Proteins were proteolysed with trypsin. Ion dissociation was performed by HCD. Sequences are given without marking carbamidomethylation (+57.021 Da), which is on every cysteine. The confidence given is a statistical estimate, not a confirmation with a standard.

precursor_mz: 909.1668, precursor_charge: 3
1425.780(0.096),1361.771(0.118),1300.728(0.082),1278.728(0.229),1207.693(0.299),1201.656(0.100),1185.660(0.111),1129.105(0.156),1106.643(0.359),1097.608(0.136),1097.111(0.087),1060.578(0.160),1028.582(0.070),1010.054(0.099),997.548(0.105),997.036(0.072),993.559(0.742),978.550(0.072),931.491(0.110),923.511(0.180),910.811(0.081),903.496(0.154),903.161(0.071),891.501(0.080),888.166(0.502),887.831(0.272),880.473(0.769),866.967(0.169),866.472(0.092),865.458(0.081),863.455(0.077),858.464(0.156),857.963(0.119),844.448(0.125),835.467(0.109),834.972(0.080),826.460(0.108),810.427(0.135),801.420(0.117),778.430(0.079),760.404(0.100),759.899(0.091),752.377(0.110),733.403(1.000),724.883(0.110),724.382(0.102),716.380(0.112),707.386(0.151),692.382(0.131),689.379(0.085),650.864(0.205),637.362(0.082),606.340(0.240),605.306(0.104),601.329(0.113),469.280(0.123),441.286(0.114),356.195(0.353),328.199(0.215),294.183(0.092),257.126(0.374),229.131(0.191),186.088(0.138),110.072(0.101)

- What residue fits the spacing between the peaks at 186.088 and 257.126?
  The peaks are 71.038 apart, matching alanine (A) with residue mass 71.037.

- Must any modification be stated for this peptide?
  Yes, the peptide bears oxidation on M15.

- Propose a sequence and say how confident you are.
  GAGAVIHTHSKAAVM[+15.9949]ATLLFPGREFK [0.99]

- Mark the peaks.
  110.072 (H immonium) | 186.088 (b3) | 229.131 (a4) | 257.126 (b4) | 294.183 (y2) | 328.199 (a5) | 356.195 (b5) | 441.286 (a6) | 469.280 (b6) | 601.329 (b13++) | 606.340 (b7) | 650.864 (b14++) | 689.379 (b8-H2O) | 707.386 (b8) | 716.380 (y6-NH3) | 724.382 (b15++) | 724.883 (b15++ isotope) | 733.403 (y6) | 759.899 (b16++) | 760.404 (b16++ isotope) | 801.420 (b17-H2O++) | 810.427 (b17++) | 844.448 (b9) | 857.963 (b18-H2O++) | 858.464 (b18-H2O++ isotope) | 863.455 (y7-NH3) | 866.472 (y24+++) | 866.967 (b18++) | 880.473 (y7) | 887.831 (prec-CH4SO+++) | 888.166 (prec-CH4SO+++ isotope) | 903.161 (prec-H2O+++) | 903.496 (prec-NH3+++) | 923.511 (b19++) | 993.559 (y8) | 997.036 (b20++) | 1010.054 (y18++) | 1028.582 (y19-CH4SO++) | 1060.578 (y19++) | 1097.111 (y20-CH4SO++) | 1097.608 (y20-CH4SO++ isotope) | 1106.643 (y9) | 1129.105 (y20++) | 1185.660 (y21++) | 1201.656 (b13) | 1207.693 (y10) | 1278.728 (y11) | 1300.728 (b14) | 1361.771 (y12-CH4SO)